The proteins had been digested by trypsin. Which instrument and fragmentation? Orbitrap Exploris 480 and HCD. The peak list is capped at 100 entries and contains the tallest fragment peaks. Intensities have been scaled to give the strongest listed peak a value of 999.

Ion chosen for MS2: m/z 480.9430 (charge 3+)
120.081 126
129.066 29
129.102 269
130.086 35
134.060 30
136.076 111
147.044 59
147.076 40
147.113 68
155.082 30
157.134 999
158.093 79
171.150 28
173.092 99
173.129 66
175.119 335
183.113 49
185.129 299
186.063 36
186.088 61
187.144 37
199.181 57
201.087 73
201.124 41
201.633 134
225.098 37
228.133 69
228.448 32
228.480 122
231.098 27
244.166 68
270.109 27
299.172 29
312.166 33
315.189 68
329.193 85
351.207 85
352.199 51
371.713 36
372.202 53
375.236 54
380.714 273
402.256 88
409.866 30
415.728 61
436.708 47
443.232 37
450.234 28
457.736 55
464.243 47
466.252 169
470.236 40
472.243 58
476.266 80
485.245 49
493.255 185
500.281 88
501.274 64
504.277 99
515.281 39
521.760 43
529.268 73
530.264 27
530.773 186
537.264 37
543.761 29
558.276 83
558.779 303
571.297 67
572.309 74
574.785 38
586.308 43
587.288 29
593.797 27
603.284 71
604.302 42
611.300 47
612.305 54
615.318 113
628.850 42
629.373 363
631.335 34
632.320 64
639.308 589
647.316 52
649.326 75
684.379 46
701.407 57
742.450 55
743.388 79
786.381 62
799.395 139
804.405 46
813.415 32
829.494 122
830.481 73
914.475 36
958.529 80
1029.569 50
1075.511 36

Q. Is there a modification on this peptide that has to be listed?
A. No, none.

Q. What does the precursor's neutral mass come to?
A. The expression (m/z − 1.00728) × 3 evaluates to 1439.807 Da.

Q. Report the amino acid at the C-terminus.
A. K (lysine).

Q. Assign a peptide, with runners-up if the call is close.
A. ALLNAESLPTQRK
Confidence in the match: firm, 99%

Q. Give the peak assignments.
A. 147.11 (y1); 629.37 (y5); 315.19 (y5(2+)); 742.45 (y6); 829.49 (y7); 958.53 (y8); 1029.57 (y9); 515.28 (y9(2+)); 572.31 (y10(2+)); 628.85 (y11(2+)); 185.13 (b2); 129.10 (y1-H2O); 130.09 (y1-NH3); 157.13 (a2); 299.17 (int. LNA)

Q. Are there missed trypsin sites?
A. 1 missed, following R12.

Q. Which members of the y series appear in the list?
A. y1, y5, y6, y7, y8, y9, y10 and y11.

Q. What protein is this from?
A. Exonuclease 3'-5' domain-containing protein 2 (EXD2, Q9NVH0), residues 508 to 520.